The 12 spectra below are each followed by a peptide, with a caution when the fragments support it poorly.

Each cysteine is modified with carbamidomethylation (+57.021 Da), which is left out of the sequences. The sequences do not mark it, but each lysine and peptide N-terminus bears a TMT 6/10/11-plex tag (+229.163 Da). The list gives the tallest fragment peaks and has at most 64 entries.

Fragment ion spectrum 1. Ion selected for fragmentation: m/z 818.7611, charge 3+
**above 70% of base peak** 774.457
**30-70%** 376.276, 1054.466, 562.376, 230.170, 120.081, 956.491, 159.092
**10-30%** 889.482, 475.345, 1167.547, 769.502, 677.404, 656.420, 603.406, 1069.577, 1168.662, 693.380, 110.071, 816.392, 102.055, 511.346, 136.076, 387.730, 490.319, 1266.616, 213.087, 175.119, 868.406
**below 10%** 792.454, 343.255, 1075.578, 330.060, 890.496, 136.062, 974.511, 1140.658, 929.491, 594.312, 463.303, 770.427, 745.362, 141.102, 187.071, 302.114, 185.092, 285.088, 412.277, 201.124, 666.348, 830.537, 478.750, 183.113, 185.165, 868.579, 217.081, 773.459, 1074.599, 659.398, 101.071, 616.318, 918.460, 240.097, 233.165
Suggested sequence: IS[Phospho]VGSDADLVIWDPDSVK (secure)
Assigned peaks: Imm-W 159.092; int. DP-CO 185.092; int. DA 187.071; int. DP 213.087; intact tag 230.170; int. WD 302.114; b1 343.255; y1 376.276; y5(2+) 387.730; b2-H3PO4 412.277; y2 475.345; b3-H3PO4 511.346; y3 562.376; y4-H2O 659.398; b4 666.348; y4 677.404; b6-H3PO4 770.427; y5 774.457; b6 868.406; y6 889.482; b8-H3PO4 956.491; b8 1054.466; b9-H3PO4 1069.577; b9 1167.547; b10 1266.616

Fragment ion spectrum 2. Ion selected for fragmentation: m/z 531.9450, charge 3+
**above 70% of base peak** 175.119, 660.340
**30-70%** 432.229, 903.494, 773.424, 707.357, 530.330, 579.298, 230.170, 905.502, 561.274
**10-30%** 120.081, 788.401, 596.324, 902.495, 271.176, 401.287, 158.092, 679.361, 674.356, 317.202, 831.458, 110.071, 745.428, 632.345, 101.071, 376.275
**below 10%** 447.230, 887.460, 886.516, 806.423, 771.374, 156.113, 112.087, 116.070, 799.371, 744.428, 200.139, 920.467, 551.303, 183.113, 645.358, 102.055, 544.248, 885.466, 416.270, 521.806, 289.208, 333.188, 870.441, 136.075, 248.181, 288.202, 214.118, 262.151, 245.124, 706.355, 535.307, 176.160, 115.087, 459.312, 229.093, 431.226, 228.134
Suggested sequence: SDFQVNLNNASR (secure)
Assigned peaks: Imm-Q 101.071; Imm-R-NH3 112.087; Imm-F 120.081; y1-NH3 158.092; y1 175.119; int. QV-CO 200.139; int. VN 214.118; int. QV 228.134; int. NN 229.093; intact tag 230.170; y2-NH3 245.124; y2 262.151; a1 289.208; b1 317.202; y3 333.188; b2 432.229; y4 447.230; y5-NH3 544.248; a3 551.303; y5 561.274; b3 579.298; y6 674.356; a4 679.361; b4 707.357; y7-NH3 771.374; y7 788.401; b5 806.423; y8-NH3 870.441; b6 920.467

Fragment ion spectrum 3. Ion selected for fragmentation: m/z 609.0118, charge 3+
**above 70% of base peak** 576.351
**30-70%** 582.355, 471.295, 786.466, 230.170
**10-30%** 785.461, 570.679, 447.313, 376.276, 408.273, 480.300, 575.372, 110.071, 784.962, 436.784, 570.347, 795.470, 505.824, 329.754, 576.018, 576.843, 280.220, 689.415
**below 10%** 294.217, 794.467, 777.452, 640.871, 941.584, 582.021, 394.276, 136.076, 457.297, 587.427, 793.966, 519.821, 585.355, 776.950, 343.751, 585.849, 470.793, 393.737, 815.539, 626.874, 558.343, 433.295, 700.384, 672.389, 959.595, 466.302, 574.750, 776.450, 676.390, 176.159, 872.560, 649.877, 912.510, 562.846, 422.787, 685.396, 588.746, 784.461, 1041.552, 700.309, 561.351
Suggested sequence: KVEGS[Phospho]PNQAK (secure)
Assigned peaks: intact tag 230.170; b1(2+) 294.217; b2(2+) 343.751; y1 376.276; y5(2+) 393.737; b3(2+) 408.273; b4(2+) 436.784; y2 447.313; b5-H3PO4(2+) 471.295; b6-H3PO4(2+) 519.821; y3-NH3 558.343; y3 575.372; prec-H3PO4(3+) 576.351; b7-H3PO4(2+) 576.843; b1 587.427; b8-H3PO4(2+) 640.871; y4-NH3 672.389; b9-H3PO4(2+) 676.390; y4 689.415; y5 786.466; b3 815.539; b4 872.560; y7-H3PO4 912.510; b5-H3PO4 941.584; y8-H3PO4 1041.552

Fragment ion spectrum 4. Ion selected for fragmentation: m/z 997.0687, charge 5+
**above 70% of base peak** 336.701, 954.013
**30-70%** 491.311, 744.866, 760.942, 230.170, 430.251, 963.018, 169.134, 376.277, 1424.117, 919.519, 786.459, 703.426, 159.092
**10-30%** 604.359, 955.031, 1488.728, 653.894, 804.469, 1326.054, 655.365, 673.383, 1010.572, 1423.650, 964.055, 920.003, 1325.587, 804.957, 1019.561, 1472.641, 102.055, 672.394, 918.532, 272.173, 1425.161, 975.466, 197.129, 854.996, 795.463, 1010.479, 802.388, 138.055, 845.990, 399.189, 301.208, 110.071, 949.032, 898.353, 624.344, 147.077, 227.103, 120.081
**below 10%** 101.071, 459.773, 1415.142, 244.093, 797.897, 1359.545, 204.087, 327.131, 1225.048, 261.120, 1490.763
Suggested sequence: AEPPKPEVVDSTESIPVS[Phospho]DEDSDAMVDDPNDEDFVPFRPR (uncertain) / AEPPKPEVVDSTESIPVSDEDS[Phospho]DAMVDDPNDEDFVPFRPR (outside chance) / AEPPKPEVVDSTES[Phospho]IPVSDEDSDAMVDDPNDEDFVPFRPR (outside chance)
Assigned peaks, taking the likeliest candidate: Imm-E 102.055; Imm-F 120.081; int. PV-CO 169.134; int. PV 197.129; int. EP 227.103; intact tag 230.170; y2 272.173; b1 301.208; int. DPN 327.131; y5(2+) 336.701; b2 430.251; y7(2+) 459.773; b5(2+) 491.311; b7(2+) 604.359; b8(2+) 653.894; y5-NH3 655.365; y5 672.394; b9(2+) 703.426; y12(2+) 744.866; b10(2+) 760.942; y13(2+) 802.388; y7 918.532; b14-H2O(2+) 954.013; b14(2+) 963.018; b15(2+) 1019.561; y12 1488.728

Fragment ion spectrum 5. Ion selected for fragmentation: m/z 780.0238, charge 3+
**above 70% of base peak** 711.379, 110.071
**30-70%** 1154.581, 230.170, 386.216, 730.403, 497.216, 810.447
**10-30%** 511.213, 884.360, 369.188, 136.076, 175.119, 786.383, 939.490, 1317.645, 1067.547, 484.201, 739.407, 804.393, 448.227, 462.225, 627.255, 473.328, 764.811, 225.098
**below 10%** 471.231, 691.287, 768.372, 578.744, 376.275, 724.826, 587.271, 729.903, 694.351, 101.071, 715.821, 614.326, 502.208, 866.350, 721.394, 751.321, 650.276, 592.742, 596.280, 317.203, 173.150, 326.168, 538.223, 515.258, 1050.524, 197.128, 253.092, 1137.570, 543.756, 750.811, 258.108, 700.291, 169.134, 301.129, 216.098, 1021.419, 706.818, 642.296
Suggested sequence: SS[Phospho]PSTDHYSQEVPVEPNR (probable)
Assigned peaks: Imm-Q 101.071; Imm-H 110.071; Imm-Y 136.076; int. VP-CO 169.134; y1 175.119; int. VP 197.128; int. SQ 216.098; int. DH-CO 225.098; intact tag 230.170; int. DH 253.092; int. QE 258.108; int. HY 301.129; b1 317.203; int. EVP 326.168; y3-NH3 369.188; y3 386.216; b7-H3PO4(2+) 462.225; b2 484.201; b7-H2O(2+) 502.208; b7(2+) 511.213; y4 515.258; int. PSTDH 538.223; b8-H3PO4(2+) 543.756; b9-H3PO4(2+) 587.271; b8(2+) 592.742; y5 614.326; b9-H2O(2+) 627.255; b4-H2O 650.276; b10-H2O(2+) 691.287; y6-NH3 694.351; b10(2+) 700.291; y6 711.379; b11-H3PO4(2+) 715.821; b5-H2O 751.321; b11(2+) 764.811; b6-H3PO4 786.383; y7 810.447; b6-H2O 866.350; b6 884.360; y8 939.490; b7 1021.419; y9-NH3 1050.524; y9 1067.547; y10 1154.581; y11 1317.645

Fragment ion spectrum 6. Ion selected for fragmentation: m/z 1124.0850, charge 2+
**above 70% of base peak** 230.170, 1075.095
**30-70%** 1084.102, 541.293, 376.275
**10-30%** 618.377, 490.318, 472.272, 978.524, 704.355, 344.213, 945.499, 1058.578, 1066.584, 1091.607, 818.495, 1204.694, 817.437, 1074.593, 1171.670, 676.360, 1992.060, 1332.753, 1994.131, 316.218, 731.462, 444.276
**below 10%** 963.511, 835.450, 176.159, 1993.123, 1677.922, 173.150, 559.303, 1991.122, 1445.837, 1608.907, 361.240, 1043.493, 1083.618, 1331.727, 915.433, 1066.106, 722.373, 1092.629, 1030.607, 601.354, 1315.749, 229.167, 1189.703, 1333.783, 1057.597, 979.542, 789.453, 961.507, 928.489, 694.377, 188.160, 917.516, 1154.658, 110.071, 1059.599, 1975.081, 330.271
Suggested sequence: NQS[Phospho]YLQLLCSLQNK (secure)
Assigned peaks: intact tag 230.170; a1 316.218; b1 344.213; y1 376.275; a2 444.276; b2 472.272; y2 490.318; b3-H3PO4 541.293; y3-NH3 601.354; y3 618.377; b4-H3PO4 704.355; y4 731.462; b5-H3PO4 817.437; y5 818.495; b6-H3PO4 945.499; y6-NH3 961.507; y6 978.524; b7-H3PO4 1058.578; prec-H3PO4(2+) 1075.095; y7 1091.607; b8-H3PO4 1171.670; y8 1204.694; y9 1332.753; y10 1445.837; y11 1608.907; y12-H3PO4 1677.922

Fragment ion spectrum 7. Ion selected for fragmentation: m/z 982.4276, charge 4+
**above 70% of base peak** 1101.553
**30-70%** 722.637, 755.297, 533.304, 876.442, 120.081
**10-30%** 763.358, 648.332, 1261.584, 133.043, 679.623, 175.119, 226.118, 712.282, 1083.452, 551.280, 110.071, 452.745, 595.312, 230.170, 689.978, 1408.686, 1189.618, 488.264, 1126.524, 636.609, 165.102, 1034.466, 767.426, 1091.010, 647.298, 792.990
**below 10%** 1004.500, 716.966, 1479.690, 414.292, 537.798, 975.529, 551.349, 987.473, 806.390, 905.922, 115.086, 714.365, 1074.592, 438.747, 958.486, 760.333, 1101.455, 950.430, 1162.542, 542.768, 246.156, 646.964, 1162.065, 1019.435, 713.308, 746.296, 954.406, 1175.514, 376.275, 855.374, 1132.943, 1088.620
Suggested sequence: ALHSEHAVDTHS[Phospho]DS[Phospho]EEELAAFCPQLDDSTVAR (probable) / ALHSEHAVDT[Phospho]HSDS[Phospho]EEELAAFCPQLDDSTVAR (outside chance)
Assigned peaks, taking the likeliest candidate: Imm-H 110.071; Imm-F 120.081; Imm-C(cam) 133.043; y1 175.119; int. PQ 226.118; intact tag 230.170; y2 246.156; b2 414.292; b6(2+) 452.745; b7(2+) 488.264; y5 533.304; b8(2+) 537.798; y10-NH3(2+) 542.768; y10(2+) 551.280; b3 551.349; b9(2+) 595.312; y6 648.332; b16(3+) 712.282; b11(2+) 714.365; b17(3+) 755.297; y7 763.358; b5 767.426; b18(3+) 792.990; b13-H3PO4(2+) 806.390; b13(2+) 855.374; y8 876.442; b15-H3PO4(2+) 954.406; b7 975.529; y9-NH3 987.473; y9 1004.500; b8 1074.592; b17-H3PO4(2+) 1083.452; y10 1101.553; b19-H3PO4(2+) 1175.514; b9 1189.618; y11 1261.584; y13 1479.690

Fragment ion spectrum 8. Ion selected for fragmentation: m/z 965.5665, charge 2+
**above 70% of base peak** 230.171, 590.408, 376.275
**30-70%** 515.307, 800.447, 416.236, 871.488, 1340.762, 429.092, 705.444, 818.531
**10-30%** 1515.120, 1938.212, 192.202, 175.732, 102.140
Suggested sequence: GEVLGDALQLDTLK (secure)
Assigned peaks: intact tag 230.171; y1 376.275; b2 416.236; b3 515.307; y3 590.408; y4 705.444; b6 800.447; y5 818.531; b7 871.488; b11 1340.762

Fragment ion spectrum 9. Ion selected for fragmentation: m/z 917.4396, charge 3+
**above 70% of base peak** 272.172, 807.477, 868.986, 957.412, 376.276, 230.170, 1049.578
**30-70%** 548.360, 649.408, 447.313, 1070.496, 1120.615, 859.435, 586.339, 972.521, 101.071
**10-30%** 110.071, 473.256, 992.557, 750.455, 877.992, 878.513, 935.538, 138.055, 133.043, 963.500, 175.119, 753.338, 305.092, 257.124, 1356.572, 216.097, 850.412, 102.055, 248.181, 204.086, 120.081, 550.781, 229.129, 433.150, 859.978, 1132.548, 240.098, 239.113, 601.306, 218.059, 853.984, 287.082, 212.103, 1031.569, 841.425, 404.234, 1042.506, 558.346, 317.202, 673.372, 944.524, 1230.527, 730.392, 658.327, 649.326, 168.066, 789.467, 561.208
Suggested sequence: SSS[Phospho]ISGEICGSQQAGGGAGTTTAK (probable)
Assigned peaks: Imm-Q 101.071; Imm-E 102.055; Imm-C(cam) 133.043; int. SQ 216.097; int. CG 218.059; int. QQ-CO 229.129; intact tag 230.170; int. QQ 257.124; int. CGS-H2O 287.082; int. CGS 305.092; b1 317.202; y1 376.276; b2 404.234; int. CGSQ 433.150; y2 447.313; b3-H3PO4 473.256; y3 548.360; b4-H3PO4 586.339; y4 649.408; b5-H3PO4 673.372; b6-H3PO4 730.392; y5 750.455; b5-H2O 753.338; y6-H2O 789.467; y6 807.477; b7-H3PO4 859.435; y7 878.513; y8 935.538; b7 957.412; b8-H3PO4 972.521; y9 992.557; y10-H2O 1031.569; a8 1042.506; y10 1049.578; b8 1070.496; y11 1120.615; b9-H3PO4 1132.548; b9 1230.527; b11-H2O 1356.572

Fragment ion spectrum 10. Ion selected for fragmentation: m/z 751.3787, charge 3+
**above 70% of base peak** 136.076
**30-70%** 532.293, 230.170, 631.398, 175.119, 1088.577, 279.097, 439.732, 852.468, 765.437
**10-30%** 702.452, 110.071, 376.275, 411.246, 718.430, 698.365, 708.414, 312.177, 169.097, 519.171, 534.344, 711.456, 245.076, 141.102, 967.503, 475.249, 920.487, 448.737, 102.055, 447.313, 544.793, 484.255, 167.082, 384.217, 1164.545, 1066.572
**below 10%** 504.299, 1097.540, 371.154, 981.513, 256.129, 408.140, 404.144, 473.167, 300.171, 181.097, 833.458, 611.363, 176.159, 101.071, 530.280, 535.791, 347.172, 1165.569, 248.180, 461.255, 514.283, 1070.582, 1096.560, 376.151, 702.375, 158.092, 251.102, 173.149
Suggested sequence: SSQPS[Phospho]PTAVPASDSPSAK (probable)
Assigned peaks: Imm-Q 101.071; intact tag 230.170; int. PAS 256.129; int. PASD 371.154; y1 376.275; y2 447.313; a3 504.299; b3-H2O 514.283; b3 532.293; y3 534.344; y9-H2O(2+) 535.791; y9(2+) 544.793; y4 631.398; b5-H3PO4 698.365; y5 718.430; y6 833.458; y7 920.487; b8-H3PO4 967.503; b9-H3PO4 1066.572; y9 1088.577; b9 1164.545

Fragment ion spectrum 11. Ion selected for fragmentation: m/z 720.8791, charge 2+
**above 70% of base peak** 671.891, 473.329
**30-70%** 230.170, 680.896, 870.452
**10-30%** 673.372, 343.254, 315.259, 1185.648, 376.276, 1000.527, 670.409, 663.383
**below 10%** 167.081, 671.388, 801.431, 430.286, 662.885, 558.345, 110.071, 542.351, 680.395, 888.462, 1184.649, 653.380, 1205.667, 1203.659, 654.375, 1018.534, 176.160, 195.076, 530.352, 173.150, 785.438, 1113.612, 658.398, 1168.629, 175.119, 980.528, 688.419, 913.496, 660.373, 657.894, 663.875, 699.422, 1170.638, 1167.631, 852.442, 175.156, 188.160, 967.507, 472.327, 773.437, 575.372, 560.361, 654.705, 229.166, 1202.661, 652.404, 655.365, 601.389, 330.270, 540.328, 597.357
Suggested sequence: ISQDQS[Phospho]PK (secure)
Assigned peaks: intact tag 230.170; a1 315.259; b1 343.254; y1 376.276; b2 430.286; y2 473.329; a3 530.352; y3-H3PO4 542.351; b3 558.345; b4-H2O 655.365; y4-H3PO4 670.409; prec-H3PO4(2+) 671.891; b4 673.372; a5 773.437; y5-H3PO4 785.438; b5 801.431; b6-H3PO4 870.452; y6-H3PO4 913.496; b7-H3PO4 967.507; y7-H3PO4 1000.527

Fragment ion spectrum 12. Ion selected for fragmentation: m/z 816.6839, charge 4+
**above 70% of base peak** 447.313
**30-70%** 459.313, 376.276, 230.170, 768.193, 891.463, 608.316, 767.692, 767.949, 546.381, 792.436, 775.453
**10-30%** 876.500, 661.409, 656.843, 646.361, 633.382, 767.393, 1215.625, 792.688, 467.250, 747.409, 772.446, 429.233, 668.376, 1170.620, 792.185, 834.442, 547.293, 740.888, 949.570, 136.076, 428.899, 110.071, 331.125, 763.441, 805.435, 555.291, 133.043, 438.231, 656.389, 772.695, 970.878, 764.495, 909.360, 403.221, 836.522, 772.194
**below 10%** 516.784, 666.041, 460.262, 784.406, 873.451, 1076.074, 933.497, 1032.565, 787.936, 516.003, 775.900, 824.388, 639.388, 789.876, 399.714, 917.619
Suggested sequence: TESVTSGPLS[Phospho]PEGSPSKS[Phospho]PSKK (favoured) / TESVTSGPLS[Phospho]PEGSPS[Phospho]KSPSKK (outside chance) / TESVTSGPLS[Phospho]PEGS[Phospho]PSKSPSKK (outside chance)
Assigned peaks, taking the likeliest candidate: intact tag 230.170; y1 376.276; y4(2+) 459.313; b2 460.262; b3 547.293; b4 646.361; y12(3+) 666.041; b5 747.409; y8-H3PO4(2+) 764.495; prec-H3PO4(4+) 792.185; prec-H3PO4(4+) isotope 792.436; prec-H3PO4(4+) 2nd isotope 792.688; b6 834.442; y10-H3PO4(2+) 836.522; y18(3+) 873.451; y10-H2O(2+) 876.500; b7 891.463; y4 917.619; y12-H3PO4(2+) 949.570; b10-H3PO4 1170.620; y16(2+) 1215.625

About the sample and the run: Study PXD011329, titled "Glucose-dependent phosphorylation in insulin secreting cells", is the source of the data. The sample under study is from Rattus norvegicus. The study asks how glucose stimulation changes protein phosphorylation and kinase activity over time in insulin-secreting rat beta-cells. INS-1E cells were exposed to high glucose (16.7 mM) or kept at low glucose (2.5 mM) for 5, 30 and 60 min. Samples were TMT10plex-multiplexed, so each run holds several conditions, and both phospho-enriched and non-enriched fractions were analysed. The proteins underwent trypsin digestion. MS used: LTQ Orbitrap Elite.